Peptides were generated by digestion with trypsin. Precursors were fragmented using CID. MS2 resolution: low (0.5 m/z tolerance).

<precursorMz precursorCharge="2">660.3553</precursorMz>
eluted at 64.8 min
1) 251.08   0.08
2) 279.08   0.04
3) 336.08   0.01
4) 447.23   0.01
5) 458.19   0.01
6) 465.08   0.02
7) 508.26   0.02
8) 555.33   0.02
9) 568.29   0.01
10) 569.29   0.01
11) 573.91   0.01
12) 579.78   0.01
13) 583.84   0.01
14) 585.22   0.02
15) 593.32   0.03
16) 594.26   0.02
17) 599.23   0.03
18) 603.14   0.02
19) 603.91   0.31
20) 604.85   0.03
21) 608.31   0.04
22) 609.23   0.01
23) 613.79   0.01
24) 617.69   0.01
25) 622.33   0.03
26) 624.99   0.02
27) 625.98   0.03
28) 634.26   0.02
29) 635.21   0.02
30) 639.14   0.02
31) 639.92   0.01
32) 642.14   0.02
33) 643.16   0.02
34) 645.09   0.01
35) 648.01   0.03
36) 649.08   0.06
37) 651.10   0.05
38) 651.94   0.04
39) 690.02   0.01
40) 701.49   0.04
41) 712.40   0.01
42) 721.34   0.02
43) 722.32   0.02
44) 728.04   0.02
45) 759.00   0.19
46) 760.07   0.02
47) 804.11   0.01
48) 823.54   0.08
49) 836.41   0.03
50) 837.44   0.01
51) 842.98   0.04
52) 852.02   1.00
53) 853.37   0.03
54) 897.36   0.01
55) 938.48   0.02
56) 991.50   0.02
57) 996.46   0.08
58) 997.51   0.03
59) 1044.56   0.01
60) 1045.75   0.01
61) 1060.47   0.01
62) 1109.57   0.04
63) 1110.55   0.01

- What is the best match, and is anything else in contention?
  IPIC[Carbamidomethyl]DISFNLK (confidence 99%)

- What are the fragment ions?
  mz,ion
608.31,y5
836.41,y7
996.46,y8
1109.57,y9
603.91,y10^2+
599.23,b5
609.23,y5 isotope
837.44,y7 isotope
997.51,y8 isotope
1110.55,y9 isotope

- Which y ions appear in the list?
  y5, y7, y8, y9 and y10.

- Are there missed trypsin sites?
  No missed cleavages.

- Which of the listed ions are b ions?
  b5.

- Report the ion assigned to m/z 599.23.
  The m/z 599.23 peak is b5, meaning the first 5 residues (IPICD), charge 1+.